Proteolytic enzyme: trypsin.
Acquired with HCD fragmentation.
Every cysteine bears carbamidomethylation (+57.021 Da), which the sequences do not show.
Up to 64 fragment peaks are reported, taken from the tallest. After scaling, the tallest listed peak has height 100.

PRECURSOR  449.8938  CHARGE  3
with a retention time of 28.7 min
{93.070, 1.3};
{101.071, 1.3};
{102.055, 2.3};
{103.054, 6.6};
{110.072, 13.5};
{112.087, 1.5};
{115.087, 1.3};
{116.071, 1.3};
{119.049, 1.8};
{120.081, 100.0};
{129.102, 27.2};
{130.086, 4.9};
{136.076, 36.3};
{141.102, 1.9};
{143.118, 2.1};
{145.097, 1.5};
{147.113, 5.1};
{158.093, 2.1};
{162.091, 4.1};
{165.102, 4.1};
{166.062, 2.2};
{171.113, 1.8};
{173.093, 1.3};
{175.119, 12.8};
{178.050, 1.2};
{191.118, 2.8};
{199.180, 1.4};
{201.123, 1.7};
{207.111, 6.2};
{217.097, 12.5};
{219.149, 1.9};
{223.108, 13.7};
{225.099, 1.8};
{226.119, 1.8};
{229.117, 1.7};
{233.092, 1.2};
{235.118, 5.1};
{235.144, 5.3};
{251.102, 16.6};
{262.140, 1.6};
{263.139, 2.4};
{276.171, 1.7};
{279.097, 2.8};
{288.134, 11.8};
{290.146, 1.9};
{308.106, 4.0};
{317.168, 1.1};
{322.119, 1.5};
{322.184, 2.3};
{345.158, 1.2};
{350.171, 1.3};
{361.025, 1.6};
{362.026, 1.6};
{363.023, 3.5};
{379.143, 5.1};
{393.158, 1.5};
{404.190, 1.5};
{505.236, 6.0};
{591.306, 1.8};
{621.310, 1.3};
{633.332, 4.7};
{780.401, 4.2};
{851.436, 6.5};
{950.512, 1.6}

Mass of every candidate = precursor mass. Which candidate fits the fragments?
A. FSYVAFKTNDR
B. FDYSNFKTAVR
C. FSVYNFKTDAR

Candidate A: FSYVAFKTNDR. How many b and y ions match? 9 for A, 1 for B and 2 for C.

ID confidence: near certain
Peaks accounted for: imm R-NH3 (112.09), imm F (120.08), imm Y (136.08), int(VA-CO) (143.12), y(1)-NH3 (158.09), int(VA) (171.11), y(1) (175.12), a(2) (207.11), b(2)-H2O (217.10), int(SY-CO) (223.11), int(SY-H2O) (233.09), int(YV-CO) (235.14), int(SY) (251.10), int(YV) (263.14), int(FK) (276.17), y(2) (290.15), y(5)++ (317.17), int(SYV) (350.17), y(3) (404.19), y(4) (505.24), y(5) (633.33), y(6) (780.40), y(7) (851.44), y(8) (950.51)